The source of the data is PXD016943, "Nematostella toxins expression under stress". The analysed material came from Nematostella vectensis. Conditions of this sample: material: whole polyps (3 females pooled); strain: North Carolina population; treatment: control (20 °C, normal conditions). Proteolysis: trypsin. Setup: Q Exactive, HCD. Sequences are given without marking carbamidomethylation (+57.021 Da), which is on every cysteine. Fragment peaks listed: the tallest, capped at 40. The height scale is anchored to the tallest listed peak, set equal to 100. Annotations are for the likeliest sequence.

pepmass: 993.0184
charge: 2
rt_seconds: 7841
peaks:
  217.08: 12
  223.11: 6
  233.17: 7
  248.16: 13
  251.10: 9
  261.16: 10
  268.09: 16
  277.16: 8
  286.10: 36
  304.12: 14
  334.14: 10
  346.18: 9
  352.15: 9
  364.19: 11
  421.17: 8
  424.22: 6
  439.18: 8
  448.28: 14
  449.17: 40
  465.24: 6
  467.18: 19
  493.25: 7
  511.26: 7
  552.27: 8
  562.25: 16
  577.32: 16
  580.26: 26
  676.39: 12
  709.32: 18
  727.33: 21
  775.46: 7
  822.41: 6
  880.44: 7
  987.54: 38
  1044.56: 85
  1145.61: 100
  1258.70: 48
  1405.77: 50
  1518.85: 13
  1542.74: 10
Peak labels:
  248.16 y2
  448.28 y4
  577.32 y5
  676.39 y6
  775.46 y7
  987.54 y9
  1044.56 y10
  1145.61 y11
  1258.70 y12
  1405.77 y13
  1518.85 y14
  217.08 b2
  304.12 b3
  467.18 b4
  580.26 b5
  727.33 b6
  286.10 b3-H2O
  449.17 b4-H2O
  562.25 b5-H2O
  709.32 b6-H2O
  822.41 b7-H2O
  439.18 a4
  552.27 a5
  223.11 internal SY-CO
  233.17 internal LF-CO
  251.10 internal SY
  261.16 internal LF
  277.16 internal YL
  334.14 internal TSY-H2O
  346.18 internal SYL-H2O
  352.15 internal TSY
  364.19 internal SYL
  465.24 internal TSYL
  511.26 internal SYLF
Ranking: {"DTSYLFITGPDVVETVTK": "99%"}
Modified residues: none
Chemical formula: C90H141N19O31
Error: +9.1 ppm
Intensity explained: 93%
Bond coverage: 13 of 17
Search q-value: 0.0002
Organism: Nematostella vectensis
Order taken from the database: D1-T2, P10-D11, T15-V16, T17-K18